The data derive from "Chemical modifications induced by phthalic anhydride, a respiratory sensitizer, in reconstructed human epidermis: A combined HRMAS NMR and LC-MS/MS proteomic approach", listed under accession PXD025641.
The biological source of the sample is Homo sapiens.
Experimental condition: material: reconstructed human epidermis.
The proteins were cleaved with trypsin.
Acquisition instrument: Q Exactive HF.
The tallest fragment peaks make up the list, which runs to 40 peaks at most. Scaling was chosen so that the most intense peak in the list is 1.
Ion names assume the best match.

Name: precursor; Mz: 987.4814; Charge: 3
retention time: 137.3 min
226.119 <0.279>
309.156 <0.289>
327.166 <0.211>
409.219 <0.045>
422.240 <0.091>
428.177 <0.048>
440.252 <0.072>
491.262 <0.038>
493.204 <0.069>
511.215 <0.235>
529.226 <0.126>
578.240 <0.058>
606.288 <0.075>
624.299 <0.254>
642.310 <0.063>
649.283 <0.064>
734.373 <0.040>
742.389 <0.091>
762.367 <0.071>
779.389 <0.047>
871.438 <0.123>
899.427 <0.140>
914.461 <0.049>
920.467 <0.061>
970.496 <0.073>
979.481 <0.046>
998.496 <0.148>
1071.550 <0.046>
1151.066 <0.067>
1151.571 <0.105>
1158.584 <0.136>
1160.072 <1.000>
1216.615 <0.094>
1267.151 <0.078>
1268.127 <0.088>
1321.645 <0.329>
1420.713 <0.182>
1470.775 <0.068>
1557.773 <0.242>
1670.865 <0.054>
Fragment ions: {"y3": 409.219, "y6": 742.389, "y7": 871.438, "y8": 970.496, "y9": 1071.550, "y10": 1158.584, "y11": 1321.645, "y12": 1420.713, "y13": 1557.773, "y13++": 779.389, "y14": 1670.865, "y17++": 979.481, "y20++": 1160.072, "y21++": 1216.615, "b4": 428.177, "b5": 529.226, "b6": 642.310, "y20-H2O++": 1151.066, "b5-H2O": 511.215, "b6-H2O": 624.299, "int PQ": 226.119, "int PQT-H2O": 309.156, "int PQT": 327.166, "int PQTI": 440.252, "int PTYTDA": 649.283, "y20-H2O++ iso1": 1151.571}
Plausible peptides:
1. DSPQTIPTYTDALHVYSTVEGYIAYR, probability 99%
PTMs: none; Calculated mass: 2959.4240 Da; Precursor error: -0.5 ppm; Source protein: Caspase-14 (CASP14, P31944); Species: Homo sapiens; Observed mass: 2959.422 Da